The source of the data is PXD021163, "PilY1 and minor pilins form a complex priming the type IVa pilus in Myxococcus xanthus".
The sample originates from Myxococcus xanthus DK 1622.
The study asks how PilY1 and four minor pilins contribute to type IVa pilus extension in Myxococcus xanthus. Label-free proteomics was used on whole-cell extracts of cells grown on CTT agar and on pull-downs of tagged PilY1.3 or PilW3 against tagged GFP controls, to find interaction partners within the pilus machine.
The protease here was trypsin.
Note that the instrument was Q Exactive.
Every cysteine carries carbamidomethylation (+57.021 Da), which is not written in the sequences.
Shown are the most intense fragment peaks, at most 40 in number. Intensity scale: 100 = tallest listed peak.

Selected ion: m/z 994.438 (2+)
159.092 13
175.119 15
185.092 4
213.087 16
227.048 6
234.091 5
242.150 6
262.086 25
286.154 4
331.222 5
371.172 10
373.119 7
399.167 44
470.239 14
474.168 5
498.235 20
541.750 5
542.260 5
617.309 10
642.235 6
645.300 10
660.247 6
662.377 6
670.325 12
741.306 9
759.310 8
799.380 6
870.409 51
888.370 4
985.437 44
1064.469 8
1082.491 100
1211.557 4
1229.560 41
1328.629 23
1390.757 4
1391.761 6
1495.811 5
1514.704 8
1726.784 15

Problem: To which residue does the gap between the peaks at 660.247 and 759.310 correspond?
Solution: gap=99.063; residue=valine (V); residue mass=99.068

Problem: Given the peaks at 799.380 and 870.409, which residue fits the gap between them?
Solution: The spacing comes out at 71.029. That corresponds to alanine (A), residue mass 71.037.

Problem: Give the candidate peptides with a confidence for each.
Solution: TCPDWVFPN(+0.98)AEGAGYFR, high, 99%

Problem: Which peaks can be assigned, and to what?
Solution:
ion	m/z
y1 +R	175.119
y6	670.325
y7 +E	799.380
y8 +A	870.409
y9 +N(+0.98)	985.437
y10 +P	1082.491
y10 2+	541.750
y11 +F	1229.560
y12 +V	1328.629
y13 +W	1514.704
y15 +PD	1726.784
b2 +TC	262.086
b4 +PD	474.168
b5 +W	660.247
b6 +V	759.310
y10-H2O	1064.469
y11-H2O	1211.557
b5-H2O	642.235
b6-H2O	741.306
b7-H2O	888.370
a2	234.091
PD-CO internal	185.092
PD internal	213.087
WV internal	286.154
CPD internal	373.119
PDW internal	399.167
PDWV internal	498.235
PDWVF internal	645.300
imm W	159.092

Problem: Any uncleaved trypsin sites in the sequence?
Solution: None present.

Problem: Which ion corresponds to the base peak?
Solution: What appears at m/z 1082.491 is y10, namely the last 10 residues (PNAEGAGYFR), charge 1+.